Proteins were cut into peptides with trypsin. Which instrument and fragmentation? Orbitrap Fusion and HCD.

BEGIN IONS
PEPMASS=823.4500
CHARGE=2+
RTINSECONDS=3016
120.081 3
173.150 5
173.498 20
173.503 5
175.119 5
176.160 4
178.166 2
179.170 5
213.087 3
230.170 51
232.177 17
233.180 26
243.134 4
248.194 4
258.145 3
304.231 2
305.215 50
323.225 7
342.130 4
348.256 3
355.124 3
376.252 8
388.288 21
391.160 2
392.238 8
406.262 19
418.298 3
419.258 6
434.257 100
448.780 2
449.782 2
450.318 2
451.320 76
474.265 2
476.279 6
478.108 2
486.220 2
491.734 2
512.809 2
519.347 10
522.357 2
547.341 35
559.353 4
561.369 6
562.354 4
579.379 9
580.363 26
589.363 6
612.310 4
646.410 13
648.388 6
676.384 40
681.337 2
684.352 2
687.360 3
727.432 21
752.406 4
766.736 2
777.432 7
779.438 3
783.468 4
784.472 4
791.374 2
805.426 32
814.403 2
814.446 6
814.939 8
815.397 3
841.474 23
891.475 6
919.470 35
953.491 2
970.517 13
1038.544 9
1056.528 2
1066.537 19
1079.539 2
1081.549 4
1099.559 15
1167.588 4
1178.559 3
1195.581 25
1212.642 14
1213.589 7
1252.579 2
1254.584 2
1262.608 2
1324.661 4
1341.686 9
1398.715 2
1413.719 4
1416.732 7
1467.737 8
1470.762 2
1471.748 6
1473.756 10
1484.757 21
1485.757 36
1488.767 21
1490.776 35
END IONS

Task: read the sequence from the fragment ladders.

Precursor neutral mass is 1644.885 Da (m/z 823.4500, charge state 2+).

Reading from the C-terminal end, the y series starts at water plus a proton (19.018):
y1 451.320: +432.302 = K(+304.21)
y2 580.363: +129.043 = E
y3 727.432: +147.069 = F
y4 841.474: +114.042 = N
y5 970.517: +129.043 = E
y6 1099.559: +129.042 = E
y7 1212.642: +113.083 = L/I
Whole peptide (MH+) minus the last y ion: 433.25 = E with the terminal +304.21

b series (read from the N-terminus; start 1.007, a proton):
b1 434.257: +433.250 = E with the terminal +304.21
b2 547.341: +113.084 = L/I
b3 676.384: +129.043 = E
b4 805.426: +129.042 = E
b5 919.470: +114.044 = N
b6 1066.537: +147.067 = F
b7 1195.581: +129.044 = E
MH+ less water exceeds the last b ion by 432.30, corresponding to K(+304.21)

Peptide: (tmtpro)-ELEENFEK(tmtpro) | calculated mass: 1644.886 Da. The steps do not tell L from I, so the letters chosen there are not shown by the ladders.

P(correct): 99%
Fragment annotation: 120.081 is immonium F, 243.134 is LE internal, 305.215 is cleaved tag, 391.160 is ENF internal, 406.262 is a1, 434.257 is b1, 451.320 is y1, 486.220 is LEEN internal, 519.347 is a2, 547.341 is b2, 562.354 is y2-H2O, 580.363 is y2, 648.388 is a3, 676.384 is b3, 727.432 is y3, 777.432 is a4, 805.426 is b4, 814.446 is precursor-H2O 2+, 814.939 is precursor-NH3 2+, 841.474 is y4, 891.475 is a5, 919.470 is b5, 953.491 is y5-NH3, 970.517 is y5, 1038.544 is a6, 1066.537 is b6, 1081.549 is y6-H2O, 1099.559 is y6, 1167.588 is a7, 1178.559 is b7-NH3, 1195.581 is b7, 1212.642 is y7